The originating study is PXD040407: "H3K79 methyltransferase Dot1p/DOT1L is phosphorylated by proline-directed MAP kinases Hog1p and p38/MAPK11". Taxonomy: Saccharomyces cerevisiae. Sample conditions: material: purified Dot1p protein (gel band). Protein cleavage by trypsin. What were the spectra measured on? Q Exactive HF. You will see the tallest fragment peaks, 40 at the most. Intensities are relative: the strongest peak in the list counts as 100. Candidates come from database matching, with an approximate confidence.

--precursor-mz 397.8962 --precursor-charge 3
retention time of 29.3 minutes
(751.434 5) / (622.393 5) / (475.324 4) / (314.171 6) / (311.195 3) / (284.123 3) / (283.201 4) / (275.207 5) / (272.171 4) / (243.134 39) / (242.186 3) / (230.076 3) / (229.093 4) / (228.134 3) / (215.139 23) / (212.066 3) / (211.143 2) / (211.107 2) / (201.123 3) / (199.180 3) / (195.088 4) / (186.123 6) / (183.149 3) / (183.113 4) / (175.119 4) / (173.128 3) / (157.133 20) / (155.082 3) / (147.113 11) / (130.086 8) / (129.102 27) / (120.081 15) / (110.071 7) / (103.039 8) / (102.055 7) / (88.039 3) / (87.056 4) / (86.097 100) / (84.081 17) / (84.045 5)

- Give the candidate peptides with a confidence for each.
  LNNVEFSLKK, firm

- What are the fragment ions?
  147.113 (y1); 275.207 (y2); 475.324 (y4); 622.393 (y5); 751.434 (y6); 228.134 (b2); 129.102 (y1-18); 130.086 (y1-17); 211.107 (b2-17); 173.128 (SL-28 internal); 183.113 (SL-18 internal); 201.123 (SL internal); 229.093 (NN internal); 242.186 (LK internal); 84.045 (immonium E-18); 84.081 (immonium K-17); 86.097 (immonium L/I); 87.056 (immonium N); 102.055 (immonium E); 120.081 (immonium F)

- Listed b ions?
  b2.

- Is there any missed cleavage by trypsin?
  Yes; the enzyme missed 1, after K9.

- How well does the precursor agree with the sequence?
  The error is +0.7 ppm, given a calculated m/z of 397.8959.